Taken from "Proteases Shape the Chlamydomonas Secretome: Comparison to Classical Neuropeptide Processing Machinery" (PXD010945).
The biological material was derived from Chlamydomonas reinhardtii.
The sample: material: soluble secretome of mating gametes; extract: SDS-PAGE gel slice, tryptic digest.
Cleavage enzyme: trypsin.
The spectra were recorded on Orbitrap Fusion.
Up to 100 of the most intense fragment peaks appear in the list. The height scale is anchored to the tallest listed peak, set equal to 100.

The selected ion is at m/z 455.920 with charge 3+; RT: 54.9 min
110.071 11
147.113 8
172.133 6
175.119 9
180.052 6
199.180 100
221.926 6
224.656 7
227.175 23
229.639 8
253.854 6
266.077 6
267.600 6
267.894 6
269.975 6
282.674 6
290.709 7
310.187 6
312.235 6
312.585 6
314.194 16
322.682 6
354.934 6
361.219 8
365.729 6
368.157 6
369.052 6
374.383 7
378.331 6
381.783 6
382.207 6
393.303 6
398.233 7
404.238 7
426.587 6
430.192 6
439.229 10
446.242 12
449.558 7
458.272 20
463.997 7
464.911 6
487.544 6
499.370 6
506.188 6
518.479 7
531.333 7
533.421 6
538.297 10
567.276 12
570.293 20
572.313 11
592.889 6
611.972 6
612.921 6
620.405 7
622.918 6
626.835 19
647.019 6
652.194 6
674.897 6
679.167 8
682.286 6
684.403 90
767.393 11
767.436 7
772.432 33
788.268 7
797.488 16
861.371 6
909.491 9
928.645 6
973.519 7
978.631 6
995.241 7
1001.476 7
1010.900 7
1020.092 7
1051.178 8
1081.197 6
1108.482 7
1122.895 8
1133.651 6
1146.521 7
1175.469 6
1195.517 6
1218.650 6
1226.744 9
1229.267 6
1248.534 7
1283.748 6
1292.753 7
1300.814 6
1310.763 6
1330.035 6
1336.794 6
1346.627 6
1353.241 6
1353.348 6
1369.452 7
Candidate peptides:
- LLTEHSLNPSVR (confidence 99%)
Mods: none | Elemental formula: C59H100N18O19 | Explained intensity: 30% | Bonds covered: 8 of 11 | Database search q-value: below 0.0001 | Source protein: Uncharacterized protein (CHLRE_19g751347v5, A0A2K3CNH7) | Residues: 68-79 | Measured neutral mass: 1364.738 Da | Stretches of unproven order: T3-E4, S6-L7, S10-V11
Annotated peaks:
110.071: Imm-H
175.119: y1
199.180: a2
227.175: b2
229.639: y4^2
361.219: y3
368.157: int(TEH)
446.242: y8-H2O^2
458.272: y4
570.293: y10^2
572.313: y5
626.835: y11^2
772.432: y7
909.491: y8